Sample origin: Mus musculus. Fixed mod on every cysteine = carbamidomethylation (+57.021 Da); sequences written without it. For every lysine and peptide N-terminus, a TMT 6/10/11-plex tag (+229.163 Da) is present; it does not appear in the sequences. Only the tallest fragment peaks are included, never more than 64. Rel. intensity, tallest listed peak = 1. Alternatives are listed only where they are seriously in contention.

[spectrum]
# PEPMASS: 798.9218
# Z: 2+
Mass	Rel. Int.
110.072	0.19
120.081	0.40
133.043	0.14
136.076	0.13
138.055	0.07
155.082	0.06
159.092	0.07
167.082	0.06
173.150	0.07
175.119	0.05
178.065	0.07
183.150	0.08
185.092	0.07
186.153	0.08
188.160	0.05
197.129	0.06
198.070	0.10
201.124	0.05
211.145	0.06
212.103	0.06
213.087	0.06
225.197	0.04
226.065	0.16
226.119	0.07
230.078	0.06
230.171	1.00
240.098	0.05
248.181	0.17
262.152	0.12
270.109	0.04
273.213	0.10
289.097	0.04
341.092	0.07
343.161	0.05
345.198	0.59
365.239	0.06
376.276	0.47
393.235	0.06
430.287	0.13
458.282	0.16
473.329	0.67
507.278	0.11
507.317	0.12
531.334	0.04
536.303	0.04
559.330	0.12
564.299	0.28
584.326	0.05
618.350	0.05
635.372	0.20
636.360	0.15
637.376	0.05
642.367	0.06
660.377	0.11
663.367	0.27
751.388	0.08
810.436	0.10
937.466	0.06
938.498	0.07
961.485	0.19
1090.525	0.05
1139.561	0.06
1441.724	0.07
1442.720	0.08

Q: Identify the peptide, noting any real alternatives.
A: N(+0.98)ITTWN(+0.98)EMK, secure, 99%

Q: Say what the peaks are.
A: 159.092 -> immonium W, 230.171 -> intact tag, 345.198 -> b1, 376.276 -> y1, 430.287 -> a2, 458.282 -> b2, 507.317 -> y2, 531.334 -> a3, 559.330 -> b3, 618.350 -> y3-H2O, 636.360 -> y3, 642.367 -> b4-H2O, 660.377 -> b4, 751.388 -> y4, 937.466 -> y5, 961.485 -> b6, 1090.525 -> b7, 1139.561 -> y7

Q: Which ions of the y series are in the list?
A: y1, y2, y3, y4, y5 and y7.

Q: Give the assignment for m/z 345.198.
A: The signal at m/z 345.198 is annotated b1: the first residue (N), charge 1+.

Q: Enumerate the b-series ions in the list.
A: b1, b2, b3, b4, b6 and b7.